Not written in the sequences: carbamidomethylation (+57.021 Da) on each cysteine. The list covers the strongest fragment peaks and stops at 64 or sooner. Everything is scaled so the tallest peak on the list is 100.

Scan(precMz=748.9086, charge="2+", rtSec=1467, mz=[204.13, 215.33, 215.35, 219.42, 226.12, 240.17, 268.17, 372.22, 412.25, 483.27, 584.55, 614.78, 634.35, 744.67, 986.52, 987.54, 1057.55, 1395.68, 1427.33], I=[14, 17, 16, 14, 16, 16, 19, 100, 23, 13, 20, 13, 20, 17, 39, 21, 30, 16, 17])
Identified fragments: 204.13: y2 | 226.12: int(QP) | 268.17: int(GPI) | 372.22: y4 | 634.35: y12++ | 986.52: y9 | 1057.55: y10
Top hit: TAGPIASAQK[Lactyl]QPAGK, uncertain
Measured neutral mass: 1495.803 Da

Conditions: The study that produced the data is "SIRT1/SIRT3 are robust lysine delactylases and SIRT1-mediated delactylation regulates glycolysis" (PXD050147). Sample from Homo sapiens. Sample conditions: strain: HepG2; material: cells; health: hepatoblastoma; genotype: SIRT1 knockout; extract: lysine lactylation peptide enrichment (pan anti-Kla). Digestion enzyme: trypsin. Spectra from Q Exactive HF, fragmentation method HCD.